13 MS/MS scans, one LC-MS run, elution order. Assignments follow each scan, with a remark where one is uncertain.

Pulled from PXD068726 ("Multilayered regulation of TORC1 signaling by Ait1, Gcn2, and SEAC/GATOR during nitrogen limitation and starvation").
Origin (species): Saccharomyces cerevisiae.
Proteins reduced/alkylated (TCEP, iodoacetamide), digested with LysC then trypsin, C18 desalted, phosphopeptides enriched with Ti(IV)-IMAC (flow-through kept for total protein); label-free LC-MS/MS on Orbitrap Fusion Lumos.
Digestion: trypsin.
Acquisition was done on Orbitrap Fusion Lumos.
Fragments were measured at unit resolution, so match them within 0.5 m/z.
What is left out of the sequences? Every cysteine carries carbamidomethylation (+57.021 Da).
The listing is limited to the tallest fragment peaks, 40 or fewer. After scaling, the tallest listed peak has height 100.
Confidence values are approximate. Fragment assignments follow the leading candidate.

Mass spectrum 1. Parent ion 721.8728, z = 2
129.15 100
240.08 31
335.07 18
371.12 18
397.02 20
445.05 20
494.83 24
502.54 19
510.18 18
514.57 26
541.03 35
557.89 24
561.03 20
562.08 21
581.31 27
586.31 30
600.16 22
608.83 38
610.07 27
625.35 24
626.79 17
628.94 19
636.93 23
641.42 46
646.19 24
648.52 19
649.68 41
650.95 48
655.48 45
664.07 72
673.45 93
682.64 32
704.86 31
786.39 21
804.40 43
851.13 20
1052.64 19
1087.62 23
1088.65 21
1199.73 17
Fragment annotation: 129.15: y(1)-H2O, 804.40: y(9), 608.83: y(13)-H3PO4^2+, 240.08: b(2)-H2O, 1087.62: y(12)-H3PO4, 600.16: b(13)-H3PO4^2+, 786.39: y(9)-H2O, 648.52: y(7), 371.12: y(4)-H2O
Plausible peptides:
  KETS[+79.9663]IGVSATGGKK | 0.45
  KET[+79.9663]SIGVSATGGKK | 0.45
The doubt is over which residue is modified.

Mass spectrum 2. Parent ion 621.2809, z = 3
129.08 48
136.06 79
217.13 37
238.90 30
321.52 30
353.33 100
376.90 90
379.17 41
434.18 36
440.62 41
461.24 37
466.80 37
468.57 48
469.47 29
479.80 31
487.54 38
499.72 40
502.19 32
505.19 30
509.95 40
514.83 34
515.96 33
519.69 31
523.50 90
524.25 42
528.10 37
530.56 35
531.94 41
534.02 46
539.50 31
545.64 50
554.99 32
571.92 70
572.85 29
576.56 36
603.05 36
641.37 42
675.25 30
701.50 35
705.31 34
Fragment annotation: 129.08: a(1), 461.24: y(4), 701.50: b(13)^2+, 705.31: y(6)
Plausible peptides:
  RLSTSSS[+79.9663]PSSSPM[+15.9949]SAQR | 0.40
  RLSTSS[+79.9663]SPSSSPM[+15.9949]SAQR | 0.15
  RLSTSSSPSSS[+79.9663]PM[+15.9949]SAQR | 0.10
  RLSTS[+79.9663]SSPSSSPM[+15.9949]SAQR | 0.05
The doubt is over which residue is modified.

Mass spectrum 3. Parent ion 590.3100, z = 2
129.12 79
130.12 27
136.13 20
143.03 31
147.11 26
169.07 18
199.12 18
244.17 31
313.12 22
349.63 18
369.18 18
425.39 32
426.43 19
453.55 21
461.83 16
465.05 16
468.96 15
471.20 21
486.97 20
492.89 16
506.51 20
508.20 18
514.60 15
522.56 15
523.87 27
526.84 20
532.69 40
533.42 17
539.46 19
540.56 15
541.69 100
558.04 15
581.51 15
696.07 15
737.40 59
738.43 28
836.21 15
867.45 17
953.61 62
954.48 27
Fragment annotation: 541.69: precursor-H3PO4^2+, 129.12: y(1)-H2O, 953.61: y(9)-H3PO4, 737.40: y(7)-H3PO4, 425.39: b(4)-NH3, 244.17: y(2), 954.48: y(9)-H3PO4 isotope, 147.11: y(1), 313.12: y(3)-H3PO4, 539.46: y(5)-H3PO4, 199.12: b(2)-NH3, 581.51: precursor-H2O^2+
Plausible peptides:
  KSEPTIIS[+79.9663]PK | 0.90
  KSEPT[+79.9663]IISPK | 0.05
The doubt is over which residue is modified.
Monoisotopic mass: 1178.5948 Da
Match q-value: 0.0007
Stretches of unproven order: K1-S8

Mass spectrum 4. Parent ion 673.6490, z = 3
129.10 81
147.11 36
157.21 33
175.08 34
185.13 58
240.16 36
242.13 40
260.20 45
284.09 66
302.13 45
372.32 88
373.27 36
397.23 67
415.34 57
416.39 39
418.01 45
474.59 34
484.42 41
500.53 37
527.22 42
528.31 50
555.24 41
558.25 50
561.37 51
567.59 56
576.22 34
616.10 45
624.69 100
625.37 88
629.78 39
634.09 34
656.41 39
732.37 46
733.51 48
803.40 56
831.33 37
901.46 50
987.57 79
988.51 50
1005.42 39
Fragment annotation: 129.10: a(1), 901.46: y(8), 732.37: y(7)-H3PO4, 1005.42: b(11), 831.33: b(9), 576.22: y(5), 175.08: y(1)
Plausible peptides:
  RVSGSTAGDSSIASS[+79.9663]SSNLR | 0.45
  RVSGSTAGDSSIAS[+79.9663]SSSNLR | 0.25
  RVSGSTAGDSSIASSSS[+79.9663]NLR | 0.15
  RVSGSTAGDSSIASSS[+79.9663]SNLR | 0.05
The doubt is over which residue is modified.

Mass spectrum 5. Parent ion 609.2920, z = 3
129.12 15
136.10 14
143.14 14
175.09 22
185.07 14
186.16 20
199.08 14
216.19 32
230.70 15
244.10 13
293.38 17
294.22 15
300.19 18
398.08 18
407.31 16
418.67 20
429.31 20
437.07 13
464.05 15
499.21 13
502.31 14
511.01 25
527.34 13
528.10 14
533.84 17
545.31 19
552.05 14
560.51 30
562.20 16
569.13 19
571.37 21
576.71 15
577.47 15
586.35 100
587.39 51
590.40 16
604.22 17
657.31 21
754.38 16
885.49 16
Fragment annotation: 586.35: y(5), 587.39: y(5) isotope, 216.19: b(2), 175.09: y(1), 657.31: y(6), 885.49: y(8), 754.38: y(7)-NH3 or b(7)-NH3, 199.08: b(2)-NH3, 528.10: b(10)^2+ or y(10)^2+, 499.21: b(5)-H3PO4
Plausible peptides:
  SQS[+79.9663]LTSSVANNAPQSVR | 0.55
  SQSLTSS[+79.9663]VANNAPQSVR | 0.15
  SQSLT[+79.9663]SSVANNAPQSVR | 0.10
  SQSLTS[+79.9663]SVANNAPQSVR | 0.10
The doubt is over which residue is modified.

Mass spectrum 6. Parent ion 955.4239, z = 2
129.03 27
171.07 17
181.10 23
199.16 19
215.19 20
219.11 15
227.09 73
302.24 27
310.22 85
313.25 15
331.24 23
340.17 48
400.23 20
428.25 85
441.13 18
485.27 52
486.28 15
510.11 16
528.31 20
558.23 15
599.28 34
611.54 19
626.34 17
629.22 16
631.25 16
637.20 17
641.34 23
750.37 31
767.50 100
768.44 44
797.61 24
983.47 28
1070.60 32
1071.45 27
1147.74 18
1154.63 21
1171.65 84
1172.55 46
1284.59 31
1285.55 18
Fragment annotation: 767.50: y(8), 428.25: y(4), 1171.65: y(12), 485.27: y(5), 1172.55: y(12) isotope, 768.44: y(8) isotope, 599.28: y(6), 1070.60: y(11), 750.37: y(8)-NH3, 1284.59: y(13), 983.47: y(10), 1071.45: y(11) isotope, 302.24: b(3)-H3PO4, 129.03: y(1)-H2O, 797.61: y(16)-H3PO4^2+, 331.24: y(3), 641.34: b(6)-H3PO4, 1154.63: y(12)-NH3, 528.31: b(5)-H3PO4, 400.23: b(3), 1285.55: y(13) isotope, 626.34: b(5), 219.11: b(2), 313.25: y(3)-H2O, 486.28: y(5) isotope
Plausible peptides:
  SMT[+79.9663]PEITSSEPANGPPSK | 0.98
Monoisotopic mass: 1908.8176 Da
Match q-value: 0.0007
Stretches of unproven order: S1-M2, P4-E5, S9-E10, P11-A12, P16-K18

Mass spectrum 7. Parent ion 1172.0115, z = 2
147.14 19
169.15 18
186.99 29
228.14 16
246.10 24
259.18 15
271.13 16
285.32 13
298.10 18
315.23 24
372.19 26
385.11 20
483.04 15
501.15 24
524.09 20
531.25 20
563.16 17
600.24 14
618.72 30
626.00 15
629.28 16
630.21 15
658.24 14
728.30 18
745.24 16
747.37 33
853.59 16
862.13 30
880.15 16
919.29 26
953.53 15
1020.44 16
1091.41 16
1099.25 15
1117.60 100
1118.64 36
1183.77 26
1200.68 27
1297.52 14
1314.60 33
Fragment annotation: 1117.60: y(11), 1118.64: y(11) isotope, 1314.60: y(13)-H3PO4, 747.37: y(7), 862.13: y(8), 186.99: b(2), 1200.68: y(12)-H3PO4, 919.29: y(9), 372.19: b(4), 315.23: b(3), 246.10: y(2), 501.15: b(5), 531.25: y(5), 147.14: y(1), 298.10: b(3)-NH3, 169.15: b(2)-H2O, 1020.44: y(10), 228.14: y(2)-H2O, 483.04: b(5)-H2O, 600.24: y(6)-H2O
Plausible peptides:
  DAQGEESTINT[+79.9663]PTGDESGEVVK | 0.75
  DAQGEES[+79.9663]TINTPTGDESGEVVK | 0.10
  DAQGEEST[+79.9663]INTPTGDESGEVVK | 0.10
The doubt is over which residue is modified.

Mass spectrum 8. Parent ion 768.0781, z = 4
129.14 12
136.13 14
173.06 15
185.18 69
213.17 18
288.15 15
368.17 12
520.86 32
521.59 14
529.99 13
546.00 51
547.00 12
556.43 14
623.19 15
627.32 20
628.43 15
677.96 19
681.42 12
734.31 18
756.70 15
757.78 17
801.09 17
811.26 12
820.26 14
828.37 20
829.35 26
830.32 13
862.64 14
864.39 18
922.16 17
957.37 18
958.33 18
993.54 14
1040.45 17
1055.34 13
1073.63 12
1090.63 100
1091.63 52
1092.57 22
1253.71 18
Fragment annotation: 1090.63: y(9), 185.18: b(2)-H3PO4, 1091.63: y(9) isotope, 546.00: y(9)^2+, 829.35: y(15)^2+, 828.37: b(7)-H3PO4, 627.32: y(10)^2+, 677.96: y(11)^2+ or b(5), 734.31: y(6), 957.37: b(8)-H3PO4 or y(18)^2+, 864.39: y(16)^2+, 1253.71: y(10), 922.16: y(17)^2+, 756.70: y(13)^2+, 623.19: b(11)-H3PO4^2+, 136.13: immonium Y, 993.54: y(8), 556.43: y(5)-H2O, 862.64: y(7), 529.99: b(9)-H3PO4^2+, 1055.34: b(8), 129.14: y(1)-H2O
Plausible peptides:
  S[+79.9663]DEEHTFETADAGSSATYPMQCSALRK | 0.55
  SDEEHT[+79.9663]FETADAGSSATYPMQCSALRK | 0.35
  SDEEHTFET[+79.9663]ADAGSSATYPMQCSALRK | 0.05
The doubt is over which residue is modified.

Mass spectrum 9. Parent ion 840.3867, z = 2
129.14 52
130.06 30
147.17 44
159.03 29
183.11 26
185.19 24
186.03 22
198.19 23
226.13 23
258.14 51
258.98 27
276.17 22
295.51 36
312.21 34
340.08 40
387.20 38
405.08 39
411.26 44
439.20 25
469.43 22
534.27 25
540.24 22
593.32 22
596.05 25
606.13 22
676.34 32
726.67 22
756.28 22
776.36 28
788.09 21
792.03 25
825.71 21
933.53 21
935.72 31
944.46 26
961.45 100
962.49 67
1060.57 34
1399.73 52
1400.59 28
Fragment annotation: 961.45: y(8), 962.49: y(8) isotope, 129.14: y(1)-H2O, 258.14: y(2)-H2O, 147.17: y(1), 405.08: y(3), 387.20: y(3)-H2O, 1060.57: y(9), 776.36: y(6) or b(7), 944.46: y(8)-NH3, 183.11: a(2), 534.27: y(4), 276.17: y(2)
Plausible peptides:
  IPS[+79.9663]QNVGQELEEEK | 0.95
Monoisotopic mass: 1678.7451 Da
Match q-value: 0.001
Stretches of unproven order: I1-N5, G7-L10

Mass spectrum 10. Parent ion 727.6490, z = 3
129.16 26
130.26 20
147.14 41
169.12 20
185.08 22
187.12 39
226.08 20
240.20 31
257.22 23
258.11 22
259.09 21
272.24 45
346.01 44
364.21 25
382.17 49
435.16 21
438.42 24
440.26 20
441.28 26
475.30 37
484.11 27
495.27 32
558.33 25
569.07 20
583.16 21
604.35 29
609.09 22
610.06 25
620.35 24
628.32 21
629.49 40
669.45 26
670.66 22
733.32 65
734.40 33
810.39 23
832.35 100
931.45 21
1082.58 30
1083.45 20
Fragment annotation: 832.35: y(7), 733.32: y(6), 147.14: y(1), 475.30: y(4), 734.40: y(6) isotope, 604.35: y(5), 129.16: y(1)-H2O, 441.28: b(4), 257.22: y(2)-H2O, 931.45: y(8)
Plausible peptides:
  LPETPS[+79.9663]DEDGEVVEEEAQK | 0.60
  LPET[+79.9663]PSDEDGEVVEEEAQK | 0.30
The doubt is over which residue is modified.

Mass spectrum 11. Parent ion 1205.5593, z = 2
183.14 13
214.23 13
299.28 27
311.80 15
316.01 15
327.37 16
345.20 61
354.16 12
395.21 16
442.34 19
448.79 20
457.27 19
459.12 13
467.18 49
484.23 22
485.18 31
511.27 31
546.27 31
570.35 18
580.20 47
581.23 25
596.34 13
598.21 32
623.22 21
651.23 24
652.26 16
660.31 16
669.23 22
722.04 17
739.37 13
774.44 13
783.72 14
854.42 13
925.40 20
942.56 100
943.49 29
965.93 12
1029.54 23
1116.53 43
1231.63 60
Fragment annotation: 942.56: y(9), 345.20: y(3), 1231.63: y(12), 1116.53: y(11), 598.21: b(7)-H3PO4, 546.27: y(5), 485.18: b(6)-H3PO4, 943.49: y(9) isotope, 1029.54: y(10), 669.23: b(8)-H3PO4, 925.40: y(9)-NH3, 442.34: y(4)-NH3, 660.31: y(6), 214.23: b(3)-H3PO4, 854.42: b(10)-H3PO4, 774.44: y(7), 739.37: a(8)
Plausible peptides:
  SGS[+79.9663]IGTLANANIDSSPANNSNPTK | 0.45
  S[+79.9663]GSIGTLANANIDSSPANNSNPTK | 0.30
  SGSIGT[+79.9663]LANANIDSSPANNSNPTK | 0.25
The doubt is over which residue is modified.

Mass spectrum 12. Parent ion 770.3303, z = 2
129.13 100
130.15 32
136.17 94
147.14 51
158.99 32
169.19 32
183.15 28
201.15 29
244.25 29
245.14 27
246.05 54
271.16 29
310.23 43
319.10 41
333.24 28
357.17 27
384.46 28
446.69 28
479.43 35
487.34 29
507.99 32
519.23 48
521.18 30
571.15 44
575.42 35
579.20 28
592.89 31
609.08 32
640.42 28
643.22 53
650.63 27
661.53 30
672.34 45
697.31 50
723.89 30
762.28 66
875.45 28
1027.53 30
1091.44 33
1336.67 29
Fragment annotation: 129.13: y(1)-H2O, 762.28: y(8)-H3PO4, 246.05: b(2), 147.14: y(1), 519.23: y(5), 319.10: y(3), 244.25: y(2)-H2O, 487.34: y(9)^2+, 875.45: y(9)-H3PO4, 333.24: b(3)
Plausible peptides:
  MNSSFLS[+79.9663]SSSIGDK | 0.40
  MNSSFLSS[+79.9663]SSIGDK | 0.30
  MNSSFLSSS[+79.9663]SIGDK | 0.15
The doubt is over which residue is modified.

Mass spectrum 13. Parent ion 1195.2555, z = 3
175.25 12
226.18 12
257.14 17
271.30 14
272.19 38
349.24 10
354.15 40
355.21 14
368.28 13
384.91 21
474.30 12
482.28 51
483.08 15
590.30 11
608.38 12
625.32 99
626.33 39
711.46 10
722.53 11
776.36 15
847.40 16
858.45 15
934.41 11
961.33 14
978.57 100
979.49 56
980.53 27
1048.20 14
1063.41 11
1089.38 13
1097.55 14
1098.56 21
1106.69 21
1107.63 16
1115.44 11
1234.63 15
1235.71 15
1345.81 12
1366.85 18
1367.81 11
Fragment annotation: 978.57: y(8), 625.32: y(5), 979.49: y(8) isotope, 482.28: b(4)-H3PO4, 354.15: b(3)-H3PO4, 626.33: y(5) isotope, 272.19: y(2), 1106.69: y(9), 847.40: b(7), 1107.63: y(9) isotope, 1234.63: y(10), 776.36: b(6), 483.08: b(4)-H3PO4 isotope, 271.30: b(2), 355.21: b(3)-H3PO4 isotope, 1097.55: b(10)-H3PO4, 175.25: y(1), 608.38: y(5)-NH3, 934.41: b(8), 1063.41: b(9)-H2O
Plausible peptides:
  RNT[+79.9663]QPVASFNPSLPTFQQQQQQPQQPQQPR | 0.85
Monoisotopic mass: 3582.7117 Da
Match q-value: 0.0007
Stretches of unproven order: R1-N2, T3-V6, F9-Q20, P23-Q25, P26-Q28